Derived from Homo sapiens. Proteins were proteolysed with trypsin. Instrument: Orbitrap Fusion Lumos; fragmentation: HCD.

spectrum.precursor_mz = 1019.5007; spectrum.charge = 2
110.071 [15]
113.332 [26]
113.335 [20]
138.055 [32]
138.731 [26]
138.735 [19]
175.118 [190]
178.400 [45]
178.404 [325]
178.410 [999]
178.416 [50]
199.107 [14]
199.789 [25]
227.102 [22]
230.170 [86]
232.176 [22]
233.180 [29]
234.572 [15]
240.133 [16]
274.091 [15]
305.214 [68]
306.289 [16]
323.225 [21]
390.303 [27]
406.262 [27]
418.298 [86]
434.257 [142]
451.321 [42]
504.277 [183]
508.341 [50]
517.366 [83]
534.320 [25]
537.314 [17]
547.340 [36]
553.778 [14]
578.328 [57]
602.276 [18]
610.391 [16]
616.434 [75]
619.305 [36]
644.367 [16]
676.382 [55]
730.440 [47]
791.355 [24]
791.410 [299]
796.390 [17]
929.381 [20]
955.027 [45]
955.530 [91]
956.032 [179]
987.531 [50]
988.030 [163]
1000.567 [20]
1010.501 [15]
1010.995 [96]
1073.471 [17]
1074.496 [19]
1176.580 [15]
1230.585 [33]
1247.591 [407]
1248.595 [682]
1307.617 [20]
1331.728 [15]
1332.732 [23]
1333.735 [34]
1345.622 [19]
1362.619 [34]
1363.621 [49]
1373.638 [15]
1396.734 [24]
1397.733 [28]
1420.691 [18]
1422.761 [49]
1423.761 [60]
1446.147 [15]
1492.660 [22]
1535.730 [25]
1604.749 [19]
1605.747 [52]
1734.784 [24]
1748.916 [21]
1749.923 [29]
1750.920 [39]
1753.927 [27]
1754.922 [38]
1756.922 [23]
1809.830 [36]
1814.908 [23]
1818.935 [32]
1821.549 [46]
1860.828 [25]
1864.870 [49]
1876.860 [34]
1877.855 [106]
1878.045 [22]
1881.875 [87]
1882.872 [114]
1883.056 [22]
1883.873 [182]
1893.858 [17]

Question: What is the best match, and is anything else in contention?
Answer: (tmtpro)-ELEDPESAMLDTLDR
Match confidence: secure, 99%

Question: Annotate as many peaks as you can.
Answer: 175.118: y1, 305.214: whole tag, 406.262: a1, 434.257: b1, 504.277: y4, 547.340: b2, 602.276: y5-NH3, 619.305: y5, 676.382: b3, 791.410: b4, 1010.501: p-H2O++, 1010.995: p-NH3++, 1247.591: y11, 1362.619: y12, 1363.621: y12 iso1, 1604.749: y14

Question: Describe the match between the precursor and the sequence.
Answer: Calculated m/z: 1019.5021; error: -1.4 ppm.